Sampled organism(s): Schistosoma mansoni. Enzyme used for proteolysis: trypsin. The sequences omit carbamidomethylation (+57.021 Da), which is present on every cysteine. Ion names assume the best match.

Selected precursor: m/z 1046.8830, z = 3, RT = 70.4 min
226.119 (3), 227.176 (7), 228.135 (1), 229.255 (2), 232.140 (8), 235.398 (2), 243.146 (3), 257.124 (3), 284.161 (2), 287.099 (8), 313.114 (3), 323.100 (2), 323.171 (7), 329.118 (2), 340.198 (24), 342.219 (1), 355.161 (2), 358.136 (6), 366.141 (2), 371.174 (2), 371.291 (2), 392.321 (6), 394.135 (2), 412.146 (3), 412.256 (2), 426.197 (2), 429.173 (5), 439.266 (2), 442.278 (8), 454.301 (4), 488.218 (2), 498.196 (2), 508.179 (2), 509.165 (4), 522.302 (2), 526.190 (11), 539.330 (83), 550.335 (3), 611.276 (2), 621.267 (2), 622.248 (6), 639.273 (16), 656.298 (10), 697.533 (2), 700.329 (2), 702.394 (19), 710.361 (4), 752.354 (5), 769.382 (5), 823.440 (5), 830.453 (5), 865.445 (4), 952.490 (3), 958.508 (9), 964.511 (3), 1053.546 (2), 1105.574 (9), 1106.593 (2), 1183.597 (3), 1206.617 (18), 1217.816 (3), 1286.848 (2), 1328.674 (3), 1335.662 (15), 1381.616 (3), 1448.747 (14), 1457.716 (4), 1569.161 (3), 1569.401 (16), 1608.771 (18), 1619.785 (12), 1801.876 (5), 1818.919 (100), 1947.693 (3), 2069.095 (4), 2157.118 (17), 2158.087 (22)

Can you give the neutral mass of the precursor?
3137.627 Da; that is (m/z − 1.00728) times 3.

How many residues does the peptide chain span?
28 residues long.

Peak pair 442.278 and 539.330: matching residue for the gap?
The residue matching the gap of 97.052 is proline (P), residue mass 97.053.

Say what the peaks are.
232.140: y2 +GR, 442.278: y4 +PL, 539.330: y5 +P, 702.394: y6 +Y, 830.453: y7 +Q, 958.508: y8 +Q, 1105.574: y9 +F, 1206.617: y10 +T, 1335.662: y11 +E, 1448.747: y12 +L, 1608.771: y13 +C, 1818.919: y15 +PL, 2158.087: y18 +PNK, 287.099: b3 +NGD, 358.136: b4 +A, 429.173: b5 +A, 656.298: b7 +NI, 769.382: b8 +L, 522.302: y5-NH3, 1801.876: y15-NH3, 412.146: b5-NH3, 526.190: b6-NH3, 639.273: b7-NH3, 752.354: b8-NH3, 865.445: b9-NH3, 964.511: b10-NH3, 227.176: internal IL, 228.135: internal NI, 243.146: internal NK, 257.124: internal QQ, 340.198: internal PNK, 371.174: internal PLC, 412.256: internal ANIL, 439.266: internal VPNK, 454.301: internal NILL, 550.335: internal PNKPL, 710.361: internal PNKPLC

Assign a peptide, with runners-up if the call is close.
NGDAANILLVPNKPLCLETFQQYPPLGR
Conf.: very high, 99%

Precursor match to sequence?
Error -1.9 ppm vs. calculated m/z 1046.8850.

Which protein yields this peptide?
Elongation factor 1-alpha (G4VAD2), residues 400 to 427 (shared; other genes: 1).

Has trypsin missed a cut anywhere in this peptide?
There are none.